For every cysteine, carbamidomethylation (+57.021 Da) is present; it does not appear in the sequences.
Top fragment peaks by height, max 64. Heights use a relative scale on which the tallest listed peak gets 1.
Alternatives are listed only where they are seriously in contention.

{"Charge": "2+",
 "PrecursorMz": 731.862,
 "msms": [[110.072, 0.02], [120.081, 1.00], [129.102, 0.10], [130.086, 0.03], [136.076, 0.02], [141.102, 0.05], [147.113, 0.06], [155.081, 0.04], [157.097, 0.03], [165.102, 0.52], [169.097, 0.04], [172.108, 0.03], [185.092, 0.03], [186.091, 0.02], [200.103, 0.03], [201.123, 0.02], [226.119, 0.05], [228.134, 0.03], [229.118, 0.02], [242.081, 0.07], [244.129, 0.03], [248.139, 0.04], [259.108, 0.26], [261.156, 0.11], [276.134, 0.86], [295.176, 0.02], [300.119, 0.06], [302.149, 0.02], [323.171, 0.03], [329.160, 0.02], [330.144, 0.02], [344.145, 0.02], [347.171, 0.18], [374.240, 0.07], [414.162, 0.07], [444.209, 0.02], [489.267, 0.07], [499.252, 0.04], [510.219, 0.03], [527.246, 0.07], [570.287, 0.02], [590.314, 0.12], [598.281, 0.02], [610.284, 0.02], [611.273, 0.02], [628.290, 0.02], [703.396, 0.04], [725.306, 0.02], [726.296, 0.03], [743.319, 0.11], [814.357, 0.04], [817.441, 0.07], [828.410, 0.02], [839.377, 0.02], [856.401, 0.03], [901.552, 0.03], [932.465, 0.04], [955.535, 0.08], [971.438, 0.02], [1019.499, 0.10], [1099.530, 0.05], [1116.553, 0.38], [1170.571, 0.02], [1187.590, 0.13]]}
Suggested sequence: FQAPSDNLTDLNK
Probability: 0.99
Next best: nothing close
Mods: none
Elemental formula: C63H99N17O23
Calculated monoisotopic mass: 1461.7100 Da
Intensity explained: 76%
Bonds covered: 11 of 12
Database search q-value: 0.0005
Ion assignments: 120.081 immonium F | 129.102 y1-H2O | 130.086 y1-NH3 | 141.102 internal AP-CO | 147.113 y1 | 157.097 internal PS-CO | 169.097 internal AP | 172.108 internal QA-CO | 185.092 internal PS | 200.103 internal QA | 201.123 internal DL-CO | 228.134 internal NL | 229.118 internal DL | 244.129 y2-NH3 | 248.139 a2 | 259.108 b2-NH3 | 261.156 y2 | 276.134 b2 | 300.119 internal PSD | 329.160 b3-H2O | 330.144 b3-NH3 | 347.171 b3 | 374.240 y3 | 414.162 internal PSDN | 444.209 internal DNLT | 489.267 y4 | 527.246 internal PSDNL | 590.314 y5 | 628.290 internal PSDNLT | 703.396 y6 | 817.441 y7 | 932.465 y8 | 1019.499 y9 | 1099.530 y10-NH3 | 1116.553 y10 | 1170.571 y11-NH3 | 1187.590 y11

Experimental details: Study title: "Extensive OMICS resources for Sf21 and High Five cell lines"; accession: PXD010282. Species in the dataset: Spodoptera frugiperda and Trichoplusia ni. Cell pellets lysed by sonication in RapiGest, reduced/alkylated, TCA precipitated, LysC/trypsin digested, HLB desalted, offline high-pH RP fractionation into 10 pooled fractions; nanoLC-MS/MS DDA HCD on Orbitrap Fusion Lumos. Experimental condition: strain: Sf21; material: cells; extract: tryptic peptides, high pH reversed-phase prefractionated; method: MaxQuant Andromeda peak list, HCD FTMS. The digestion used trypsin. Fragment m/z values are singly charged equivalents where a charge could be assigned, and as recorded otherwise.